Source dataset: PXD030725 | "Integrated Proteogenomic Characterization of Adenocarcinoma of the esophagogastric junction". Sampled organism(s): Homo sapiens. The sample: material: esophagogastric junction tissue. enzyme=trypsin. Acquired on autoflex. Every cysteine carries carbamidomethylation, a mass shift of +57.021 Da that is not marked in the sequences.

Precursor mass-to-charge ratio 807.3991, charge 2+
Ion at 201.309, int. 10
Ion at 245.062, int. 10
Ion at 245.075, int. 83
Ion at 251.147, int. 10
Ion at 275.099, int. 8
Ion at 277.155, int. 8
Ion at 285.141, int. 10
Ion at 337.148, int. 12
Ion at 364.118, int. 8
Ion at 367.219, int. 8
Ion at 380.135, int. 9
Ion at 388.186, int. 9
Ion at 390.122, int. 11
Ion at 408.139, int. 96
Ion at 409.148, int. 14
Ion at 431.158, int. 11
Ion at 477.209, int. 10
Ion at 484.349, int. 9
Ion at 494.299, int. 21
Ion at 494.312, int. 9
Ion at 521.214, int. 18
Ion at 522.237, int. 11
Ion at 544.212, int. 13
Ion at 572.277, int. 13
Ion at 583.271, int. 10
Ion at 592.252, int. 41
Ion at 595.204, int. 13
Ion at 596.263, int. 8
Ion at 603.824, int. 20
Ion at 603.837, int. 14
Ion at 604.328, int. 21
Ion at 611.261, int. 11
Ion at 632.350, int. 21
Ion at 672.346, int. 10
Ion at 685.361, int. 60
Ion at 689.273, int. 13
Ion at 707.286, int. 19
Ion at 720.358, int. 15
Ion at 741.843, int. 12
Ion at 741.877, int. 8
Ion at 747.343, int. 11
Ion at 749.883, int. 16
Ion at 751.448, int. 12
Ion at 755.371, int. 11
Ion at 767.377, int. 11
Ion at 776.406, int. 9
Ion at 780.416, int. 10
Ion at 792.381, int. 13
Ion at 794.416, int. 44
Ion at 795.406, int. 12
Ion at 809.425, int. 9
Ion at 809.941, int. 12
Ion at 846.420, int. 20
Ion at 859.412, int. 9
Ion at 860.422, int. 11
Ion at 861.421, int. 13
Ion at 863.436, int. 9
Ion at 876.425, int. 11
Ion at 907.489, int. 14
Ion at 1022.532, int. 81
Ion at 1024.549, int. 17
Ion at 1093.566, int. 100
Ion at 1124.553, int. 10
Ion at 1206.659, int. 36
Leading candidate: DEYLADLYHFVTK (99%)
Molecular formula: C76H108N16O23 | Theoretical neutral mass: 1612.7773 Da | Precursor error: +3.9 ppm | Matched intensity: 57% | Bonds covered: 8 of 12 | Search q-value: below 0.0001 | Observed mass: 1612.784 Da | Order taken from the database: Y8-H9, F10-K13
Fragment matches:
245.075: b2
277.155: int(YL)
390.122: b3-H2O
408.139: b3
494.299: y4
592.252: b5
603.824: y10²⁺
604.328: y10²⁺ isotope
685.361: y11²⁺
689.273: b6-H2O
707.286: b6
749.883: y12²⁺
776.406: y6-H2O
794.416: y6
907.489: y7
1022.532: y8
1093.566: y9
1206.659: y10